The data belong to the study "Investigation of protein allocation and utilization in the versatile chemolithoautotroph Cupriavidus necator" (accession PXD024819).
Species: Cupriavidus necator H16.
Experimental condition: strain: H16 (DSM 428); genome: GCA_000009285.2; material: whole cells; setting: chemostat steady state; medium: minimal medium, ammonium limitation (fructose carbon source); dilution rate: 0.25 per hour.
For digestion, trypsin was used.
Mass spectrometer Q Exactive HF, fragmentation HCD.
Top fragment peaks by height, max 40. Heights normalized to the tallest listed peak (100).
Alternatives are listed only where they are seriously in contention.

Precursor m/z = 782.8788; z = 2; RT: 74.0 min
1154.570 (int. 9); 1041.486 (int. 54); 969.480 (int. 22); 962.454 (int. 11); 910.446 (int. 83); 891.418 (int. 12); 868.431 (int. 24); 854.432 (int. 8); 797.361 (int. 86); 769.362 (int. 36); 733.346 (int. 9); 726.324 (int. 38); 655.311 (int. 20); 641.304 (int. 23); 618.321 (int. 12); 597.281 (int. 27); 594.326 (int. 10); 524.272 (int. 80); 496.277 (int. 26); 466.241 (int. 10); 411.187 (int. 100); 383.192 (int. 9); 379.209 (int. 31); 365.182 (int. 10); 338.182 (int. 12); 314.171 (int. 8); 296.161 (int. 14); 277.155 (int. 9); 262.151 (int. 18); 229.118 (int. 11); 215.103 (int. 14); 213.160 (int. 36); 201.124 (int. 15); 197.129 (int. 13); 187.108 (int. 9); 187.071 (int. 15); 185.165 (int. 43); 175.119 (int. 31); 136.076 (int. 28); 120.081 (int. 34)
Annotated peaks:
y1 +R 175.119
y2 +Y 338.182
y3 +Q 466.241
y4 +M 597.281
y5 +E 726.324
y6 +A 797.361
y7 +L 910.446
y8 +M 1041.486
y9 +L 1154.570
b3 +(-17.03)-QIA 296.161
b4 +D 411.187
b5 +L 524.272
b6 +M 655.311
a2 197.129
a4 383.192
int. AD 187.071
int. DL-CO 201.124
int. DL 229.118
int. LAE 314.171
immonium Y 136.076
Top candidate: (-17.03)-QIADLMLAEMQYR (99%)
Calculated mass: 1563.7425 Da | Precursor error: +0.3 ppm | Intensity explained: 62% | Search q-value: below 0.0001 | Protein: Protein CbxX, plasmid (cbxXP, Q04540) | Position in protein: 222-234 | Organism: Cupriavidus necator | Measured neutral mass: 1563.743 Da | Stretches of unproven order: Q1-A3
Likely interfering peptide: IVEPGTIDVSHGPILYLEDLTVQFDGFR/4 at m/z 783.41, with b2 213.160, y3 379.209, b5 496.277, y5 641.304, y6 769.362, y7 868.431, y8 969.480